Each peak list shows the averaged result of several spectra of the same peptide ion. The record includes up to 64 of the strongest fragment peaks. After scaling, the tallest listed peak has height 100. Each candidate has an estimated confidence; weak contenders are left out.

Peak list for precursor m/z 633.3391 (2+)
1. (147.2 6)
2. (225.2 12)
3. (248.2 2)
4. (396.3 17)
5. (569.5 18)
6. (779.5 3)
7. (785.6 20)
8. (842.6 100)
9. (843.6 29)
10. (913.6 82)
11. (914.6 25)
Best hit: GASHAGGGLAAGIAR
Confidence: strong, 90%
Other possibilities: none
PTMs: none
Theoretical neutral mass: 1264.6636 Da
Cleavages seen: 5 of 14
Residues whose order the peaks leave open: G1-A2, S3-H4, G7-A10, A11-R15
Fragment annotation:
396.3	a5
569.5	y13²⁺
779.5	b10
785.6	y9
842.6	y10
843.6	y10 13C
913.6	y11
914.6	y11 13C

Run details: The sample under study is from Zea mays. For these spectra the fragmentation method was HCD. Fragment tolerance: 0.5 m/z.